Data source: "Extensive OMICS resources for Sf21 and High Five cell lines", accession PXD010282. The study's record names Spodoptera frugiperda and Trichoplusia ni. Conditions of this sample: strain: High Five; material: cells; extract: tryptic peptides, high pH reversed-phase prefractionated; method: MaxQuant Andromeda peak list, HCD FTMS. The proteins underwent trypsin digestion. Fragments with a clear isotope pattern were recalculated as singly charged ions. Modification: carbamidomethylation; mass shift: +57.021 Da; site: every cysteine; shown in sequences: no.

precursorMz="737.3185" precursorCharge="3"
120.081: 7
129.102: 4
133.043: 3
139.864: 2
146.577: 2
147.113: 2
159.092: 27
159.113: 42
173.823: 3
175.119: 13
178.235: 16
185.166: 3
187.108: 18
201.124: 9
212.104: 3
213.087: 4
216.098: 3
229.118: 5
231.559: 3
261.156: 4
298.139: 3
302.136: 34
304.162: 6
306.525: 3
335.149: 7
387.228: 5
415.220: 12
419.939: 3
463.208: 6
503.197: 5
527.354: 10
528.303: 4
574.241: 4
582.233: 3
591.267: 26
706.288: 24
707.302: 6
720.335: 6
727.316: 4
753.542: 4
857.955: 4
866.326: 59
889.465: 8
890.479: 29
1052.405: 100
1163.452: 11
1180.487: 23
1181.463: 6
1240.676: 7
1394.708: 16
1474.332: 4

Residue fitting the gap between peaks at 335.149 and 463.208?
The gap is 128.059, which matches glutamine (Q), residue mass 128.059.

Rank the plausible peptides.
SVDLLDCNLQWCDQQCR 0.99

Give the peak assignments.
immonium C(cam): 133.043
immonium W: 159.092
a2: 159.113
y1: 175.119
b2: 187.108
internal DL-CO: 201.124
internal DL: 229.118
b3: 302.136
y2: 335.149
b4: 415.220
y3: 463.208
b5: 528.303
y4-NH3: 574.241
y4: 591.267
y5: 706.288
y6: 866.326
y7: 1052.405

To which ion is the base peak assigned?
The peak at m/z 1052.405 belongs to y7, i.e. the last 7 residues (WCDQQCR), charge 1+.

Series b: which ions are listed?
b2, b3, b4 and b5.

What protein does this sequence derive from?
Tenascin-like isoform X1 (LOC113507201, A0A7E5WYC5, Trichoplusia ni), residues 190 to 206.

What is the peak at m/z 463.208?
Ion y3 is the peak at m/z 463.208: the last 3 residues (QCR), charge 1+.